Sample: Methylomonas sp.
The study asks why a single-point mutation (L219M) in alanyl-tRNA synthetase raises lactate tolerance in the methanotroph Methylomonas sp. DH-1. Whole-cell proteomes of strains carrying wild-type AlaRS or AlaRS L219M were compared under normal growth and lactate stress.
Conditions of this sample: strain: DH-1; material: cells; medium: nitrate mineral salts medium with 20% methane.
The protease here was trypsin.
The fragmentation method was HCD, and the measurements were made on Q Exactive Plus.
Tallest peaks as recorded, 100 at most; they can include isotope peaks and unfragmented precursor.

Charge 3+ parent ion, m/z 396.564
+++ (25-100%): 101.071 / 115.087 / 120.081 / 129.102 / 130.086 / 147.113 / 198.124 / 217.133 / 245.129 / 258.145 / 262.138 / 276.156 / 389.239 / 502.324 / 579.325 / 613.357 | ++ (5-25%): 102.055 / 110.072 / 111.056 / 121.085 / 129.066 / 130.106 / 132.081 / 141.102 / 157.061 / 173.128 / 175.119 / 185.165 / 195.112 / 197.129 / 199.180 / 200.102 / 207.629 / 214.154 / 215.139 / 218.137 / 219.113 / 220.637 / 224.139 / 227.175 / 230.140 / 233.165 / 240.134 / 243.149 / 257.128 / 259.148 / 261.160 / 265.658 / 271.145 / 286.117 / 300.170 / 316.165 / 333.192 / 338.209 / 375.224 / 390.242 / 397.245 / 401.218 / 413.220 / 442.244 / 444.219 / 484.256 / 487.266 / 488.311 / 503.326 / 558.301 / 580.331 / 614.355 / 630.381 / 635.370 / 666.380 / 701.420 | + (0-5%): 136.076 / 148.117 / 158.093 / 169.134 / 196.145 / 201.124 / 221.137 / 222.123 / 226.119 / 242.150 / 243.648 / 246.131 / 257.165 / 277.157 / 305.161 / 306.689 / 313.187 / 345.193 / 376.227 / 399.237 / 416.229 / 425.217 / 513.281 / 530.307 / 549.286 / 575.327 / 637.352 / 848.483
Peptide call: [Carbamidomethyl]-GKPFAQLLEK [0.70] or none of these [0.30]
Observed mass: 1186.670 Da
Peak assignments:
- 101.07: imm. Q
- 102.06: imm. E
- 120.08: imm. F
- 121.09: imm. F isotope
- 129.10: y1-H2O+
- 130.09: y1-NH3+
- 130.11: y1-H2O+ isotope
- 147.11: y1+
- 148.12: y1+ isotope
- 226.12: b2-NH3+
- 258.15: y2-H2O+
- 259.15: y2-H2O+ isotope
- 271.15: b5-NH3++
- 276.16: y2+
- 277.16: y2+ isotope
- 306.69: y5-H2O++
- 313.19: AQL internal
- 316.17: PFA internal
- 389.24: y3+
- 390.24: y3+ isotope
- 487.27: b4+
- 502.32: y4+
- 503.33: y4+ isotope
- 530.31: a5+
- 558.30: b5+
- 613.36: y5-NH3+
- 614.36: y5-NH3+ isotope
- 630.38: y5+
- 701.42: y6+
- 848.48: y7+